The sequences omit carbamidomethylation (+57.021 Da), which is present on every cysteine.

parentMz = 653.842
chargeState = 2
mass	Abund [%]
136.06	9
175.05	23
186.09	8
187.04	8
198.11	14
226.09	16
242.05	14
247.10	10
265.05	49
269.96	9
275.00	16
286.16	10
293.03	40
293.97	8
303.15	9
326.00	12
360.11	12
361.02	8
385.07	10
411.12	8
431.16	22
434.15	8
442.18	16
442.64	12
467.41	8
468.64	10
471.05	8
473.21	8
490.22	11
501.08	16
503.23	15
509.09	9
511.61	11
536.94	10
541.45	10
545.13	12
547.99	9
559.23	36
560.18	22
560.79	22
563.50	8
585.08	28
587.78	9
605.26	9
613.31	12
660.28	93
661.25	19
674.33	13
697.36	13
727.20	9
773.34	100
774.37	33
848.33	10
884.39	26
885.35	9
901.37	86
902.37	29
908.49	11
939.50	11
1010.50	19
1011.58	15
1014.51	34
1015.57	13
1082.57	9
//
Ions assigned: 136.06 is immonium Y, 175.05 is y(1), 265.05 is a(2), 275.00 is b(2)-H2O, 293.03 is b(2), 303.15 is y(2), 431.16 is y(3), 559.23 is y(4), 660.28 is y(5), 661.25 is y(5) iso1, 773.34 is y(6), 774.37 is y(6) iso1, 884.39 is y(7)-NH3, 885.35 is y(7)-NH3 iso1, 901.37 is y(7), 902.37 is y(7) iso1, 1014.51 is y(8), 1015.57 is y(8) iso1
Candidates, best first:
- EYLQITQQQR | confident, 99%
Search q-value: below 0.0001
Species: Trichodesmium erythraeum

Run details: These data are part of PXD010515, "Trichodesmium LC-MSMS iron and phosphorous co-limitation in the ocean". Source species: Trichodesmium erythraeum IMS101. Experimental condition: strain: IMS101. The peptides result from digestion with trypsin. Spectra were acquired on Orbitrap Fusion. Fragment m/z values are accurate only to about 0.5.